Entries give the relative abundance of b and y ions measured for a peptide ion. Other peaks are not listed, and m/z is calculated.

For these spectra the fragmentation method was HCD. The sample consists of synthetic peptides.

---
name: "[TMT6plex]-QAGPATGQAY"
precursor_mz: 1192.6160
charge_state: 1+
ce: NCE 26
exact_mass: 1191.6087
mz: [358.229, 381.177, 429.266, 486.287, 539.246, 654.377, 707.336, 755.425, 764.357, 812.446, 835.394, 940.505, 1011.542]
h: [28, 1, 40, 30, 3, 43, 29, 61, 26, 26, 29, 82, 100]
annotation: ["b1", "y3", "b2", "b3", "y5", "b5", "y7", "b6", "y8", "b7", "y9", "b8", "b9"]

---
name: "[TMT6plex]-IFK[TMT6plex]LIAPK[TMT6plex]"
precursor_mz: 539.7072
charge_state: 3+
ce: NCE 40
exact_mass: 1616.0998
mz: [237.168, 343.254, 376.276, 424.294, 473.328, 480.836, 490.323, 537.378, 544.366, 564.399, 572.897, 637.934, 657.450, 770.534, 847.581, 960.665, 1073.749, 1144.786]
h: [2, 30, 55, 33, 100, 43, 25, 37, 46, 6, 18, 23, 20, 12, 8, 15, 10, 9]
annotation: ["y2^2", "b1", "y1", "b3^2", "y2", "b4^2", "b2", "b5^2", "y3", "y6^2", "b6^2", "y7^2", "y4", "y5", "b3", "b4", "b5", "b6"]

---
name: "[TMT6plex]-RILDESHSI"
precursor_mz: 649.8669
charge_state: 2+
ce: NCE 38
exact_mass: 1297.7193
mz: [110.071, 132.102, 219.134, 356.193, 364.237, 386.271, 428.758, 443.225, 472.274, 499.355, 540.804, 572.267, 584.320, 612.439, 687.294, 727.466, 856.509, 943.541, 1080.600]
h: [100, 4, 13, 17, 41, 11, 20, 7, 32, 2, 86, 7, 60, 7, 2, 58, 22, 38, 4]
annotation: ["Imm-H", "y1", "y2", "y3", "b4^2", "b1", "b5^2", "y4", "b6^2", "b2", "b7^2", "y5", "b8^2", "b3", "y6", "b4", "b5", "b6", "b7"]

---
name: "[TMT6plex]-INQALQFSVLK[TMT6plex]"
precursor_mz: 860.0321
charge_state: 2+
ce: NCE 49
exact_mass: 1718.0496
mz: [343.254, 376.276, 457.297, 489.360, 585.356, 588.428, 656.393, 675.460, 769.477, 822.529, 897.536, 950.587, 1044.604, 1131.636]
h: [84, 83, 77, 43, 100, 11, 76, 14, 30, 7, 20, 3, 5, 2]
annotation: ["b1", "y1", "b2", "y2", "b3", "y3", "b4", "y4", "b5", "y5", "b6", "y6", "b7", "b8"]

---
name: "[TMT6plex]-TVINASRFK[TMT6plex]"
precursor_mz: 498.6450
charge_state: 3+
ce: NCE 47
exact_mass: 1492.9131
mz: [331.218, 340.226, 376.276, 383.742, 419.261, 430.286, 476.282, 486.295, 523.344, 532.824, 543.370, 559.830, 582.359, 657.413, 728.450, 815.482, 837.514, 951.557, 1064.641]
h: [61, 2, 51, 2, 2, 100, 3, 4, 44, 5, 40, 2, 4, 28, 8, 5, 2, 5, 5]
annotation: ["b1", "y3^2", "y1", "y4^2", "y5^2", "b2", "y6^2", "b7^2", "y2", "y7^2", "b3", "b8^2", "y8^2", "b4", "b5", "b6", "y5", "y6", "y7"]

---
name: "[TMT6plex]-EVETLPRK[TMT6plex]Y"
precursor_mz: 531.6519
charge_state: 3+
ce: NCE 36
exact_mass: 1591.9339
mz: [182.081, 359.213, 396.750, 453.292, 458.281, 503.816, 527.808, 539.339, 568.337, 587.324, 617.871, 688.371, 792.493, 801.456, 1006.625, 1135.667]
h: [3, 26, 20, 8, 33, 89, 16, 34, 11, 95, 52, 100, 10, 28, 3, 3]
annotation: ["y1", "b1", "y4^2", "y5^2", "b2", "y6^2", "b7^2", "y2", "y7^2", "b3", "y8^2", "b4", "y4", "b5", "y6", "y7"]

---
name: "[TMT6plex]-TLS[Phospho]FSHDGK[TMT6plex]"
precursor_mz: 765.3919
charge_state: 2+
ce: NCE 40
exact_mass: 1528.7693
mz: [331.218, 376.276, 433.297, 444.302, 548.324, 685.383, 772.415, 919.484]
h: [44, 33, 100, 24, 27, 23, 18, 13]
annotation: ["b1", "y1", "y2", "b2", "y3", "y4", "y5", "y6"]

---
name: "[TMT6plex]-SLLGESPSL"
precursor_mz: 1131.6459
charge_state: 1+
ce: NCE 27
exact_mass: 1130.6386
mz: [316.187, 317.202, 403.219, 430.286, 543.370, 600.392, 702.367, 729.434, 815.451, 816.466, 913.519, 1000.551]
h: [6, 6, 3, 18, 39, 14, 5, 70, 4, 100, 2, 12]
annotation: ["y3", "b1", "y4", "b2", "b3", "b4", "y7", "b5", "y8", "b6", "b7", "b8"]

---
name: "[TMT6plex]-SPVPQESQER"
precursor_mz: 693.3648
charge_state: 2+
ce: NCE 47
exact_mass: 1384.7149
mz: [175.119, 304.162, 317.202, 414.255, 432.220, 513.323, 519.252, 648.295, 738.435, 776.353, 867.477, 873.406, 954.509, 972.474, 1069.527]
h: [74, 10, 74, 12, 8, 100, 44, 11, 8, 9, 4, 52, 2, 5, 30]
annotation: ["y1", "y2", "b1", "b2", "y3", "b3", "y4", "y5", "b5", "y6", "b6", "y7", "b7", "y8", "y9"]

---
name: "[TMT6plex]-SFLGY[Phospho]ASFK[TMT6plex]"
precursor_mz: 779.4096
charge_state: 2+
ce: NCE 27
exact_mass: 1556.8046
mz: [317.202, 376.276, 464.271, 523.344, 577.355, 610.376, 634.376, 681.413, 877.406, 924.443, 948.443, 981.464, 1094.548, 1182.543, 1241.617]
h: [56, 91, 84, 28, 100, 27, 16, 23, 13, 11, 19, 84, 51, 15, 22]
annotation: ["b1", "y1", "b2", "y2", "b3", "y3", "b4", "y4", "b5", "y5", "b6", "y6", "y7", "b8", "y8"]

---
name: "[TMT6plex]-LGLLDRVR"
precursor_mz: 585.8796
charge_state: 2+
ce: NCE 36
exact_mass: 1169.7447
mz: [175.119, 274.187, 343.254, 400.276, 414.756, 430.288, 449.290, 498.824, 513.360, 545.315, 626.444, 658.399, 741.471, 771.484, 828.505, 897.572]
h: [37, 27, 32, 15, 2, 72, 22, 41, 23, 2, 17, 3, 100, 2, 16, 10]
annotation: ["y1", "y2", "b1", "b2", "y7^2", "y3", "b6^2", "b7^2", "b3", "y4", "b4", "y5", "b5", "y6", "y7", "b6"]